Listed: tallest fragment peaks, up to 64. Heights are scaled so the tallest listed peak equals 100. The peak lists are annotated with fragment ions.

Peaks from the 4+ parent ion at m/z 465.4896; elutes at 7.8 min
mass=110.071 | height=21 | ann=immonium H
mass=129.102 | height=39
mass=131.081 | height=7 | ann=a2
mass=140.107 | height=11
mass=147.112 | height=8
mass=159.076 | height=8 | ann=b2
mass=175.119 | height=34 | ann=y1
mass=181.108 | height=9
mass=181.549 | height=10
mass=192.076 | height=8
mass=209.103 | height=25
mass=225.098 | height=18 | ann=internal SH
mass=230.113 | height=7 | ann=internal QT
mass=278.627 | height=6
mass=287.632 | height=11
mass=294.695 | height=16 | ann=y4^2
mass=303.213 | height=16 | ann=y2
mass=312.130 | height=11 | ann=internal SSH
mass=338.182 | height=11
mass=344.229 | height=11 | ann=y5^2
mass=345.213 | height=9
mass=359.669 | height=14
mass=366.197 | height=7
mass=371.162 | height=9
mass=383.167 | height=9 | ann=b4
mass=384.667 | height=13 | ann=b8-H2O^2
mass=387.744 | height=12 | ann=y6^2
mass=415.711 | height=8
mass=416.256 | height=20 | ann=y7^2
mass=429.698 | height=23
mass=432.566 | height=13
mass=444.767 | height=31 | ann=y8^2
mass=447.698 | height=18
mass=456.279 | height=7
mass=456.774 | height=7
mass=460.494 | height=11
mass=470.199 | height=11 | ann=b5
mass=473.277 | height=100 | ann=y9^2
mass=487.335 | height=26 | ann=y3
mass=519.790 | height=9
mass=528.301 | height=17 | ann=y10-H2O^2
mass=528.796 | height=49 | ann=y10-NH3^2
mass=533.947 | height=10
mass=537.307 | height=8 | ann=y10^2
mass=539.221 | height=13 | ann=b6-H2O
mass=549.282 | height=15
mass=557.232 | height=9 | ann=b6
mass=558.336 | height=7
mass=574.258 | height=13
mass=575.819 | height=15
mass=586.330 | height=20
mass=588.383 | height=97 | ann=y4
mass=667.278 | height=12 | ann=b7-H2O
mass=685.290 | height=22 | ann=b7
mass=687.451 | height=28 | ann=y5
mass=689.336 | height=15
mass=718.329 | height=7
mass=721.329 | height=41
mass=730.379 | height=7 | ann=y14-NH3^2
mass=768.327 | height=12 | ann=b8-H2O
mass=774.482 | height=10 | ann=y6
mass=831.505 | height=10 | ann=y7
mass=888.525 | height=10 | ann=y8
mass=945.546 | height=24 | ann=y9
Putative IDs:
* ASSHSSQTQGGGSVTK(+56.03)KR, 0.85
* something unlisted, 0.15
Molecular formula: C74H127N27O29
Matched intensity: 63%
Backbone bonds with an ion: 15 of 17
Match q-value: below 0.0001
Measured neutral mass: 1857.929 Da
Order taken from the database: A1-S2, S3-H4

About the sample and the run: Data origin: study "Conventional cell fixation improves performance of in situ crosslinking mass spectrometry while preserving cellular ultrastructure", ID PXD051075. The study's record names Escherichia coli and Homo sapiens. The sample: strain: A549; material: cells; treatment: 4% formaldehyde fixation; dose: 1 mM labeling reagent; time: 30 min labeling; medium: Ham's F-12K with 10% FBS. The protein sample was treated with trypsin for digestion. Tandem mass spectra were obtained on Orbitrap Eclipse by means of HCD fragmentation.